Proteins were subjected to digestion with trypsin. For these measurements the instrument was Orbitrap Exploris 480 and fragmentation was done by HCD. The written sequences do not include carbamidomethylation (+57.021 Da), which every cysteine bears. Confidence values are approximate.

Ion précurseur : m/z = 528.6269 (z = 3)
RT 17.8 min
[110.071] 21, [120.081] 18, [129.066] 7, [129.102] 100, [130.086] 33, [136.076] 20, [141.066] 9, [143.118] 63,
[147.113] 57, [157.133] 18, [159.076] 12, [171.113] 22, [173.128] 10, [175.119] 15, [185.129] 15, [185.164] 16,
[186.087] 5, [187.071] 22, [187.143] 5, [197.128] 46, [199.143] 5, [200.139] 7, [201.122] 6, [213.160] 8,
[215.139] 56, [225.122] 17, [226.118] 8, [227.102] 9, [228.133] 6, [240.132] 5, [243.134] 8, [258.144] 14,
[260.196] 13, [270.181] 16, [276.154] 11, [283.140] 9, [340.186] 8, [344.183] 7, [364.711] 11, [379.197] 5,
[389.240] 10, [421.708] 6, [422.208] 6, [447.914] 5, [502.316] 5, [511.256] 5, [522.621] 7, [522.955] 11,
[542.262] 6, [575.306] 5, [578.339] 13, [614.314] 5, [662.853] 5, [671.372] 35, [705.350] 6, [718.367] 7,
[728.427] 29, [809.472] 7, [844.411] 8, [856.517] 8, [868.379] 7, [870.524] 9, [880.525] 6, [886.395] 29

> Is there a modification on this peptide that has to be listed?
Modifications to report: none.

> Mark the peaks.
147.113: y1 +K; 276.154: y2 +E; 389.240: y3 +L; 502.316: y4 +I; 728.427: y6 +PE; 364.711: y6(2+); 856.517: y7 +K; 578.339: y10(2+) +GNK; 671.372: y12(2+) +GE; 447.914: y12(3+); 243.134: b2 +EL; 129.102: y1-H2O; 130.086: y1-NH3; 258.144: y2-H2O; 662.853: y12-NH3(2+); 225.122: b2-H2O; 215.139: a2; 522.621: prec-H2O(3+); 522.955: prec-NH3(3+); 340.186: internal-PEI

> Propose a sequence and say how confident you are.
ELGEGNKKPEILEK
P(correct): 0.99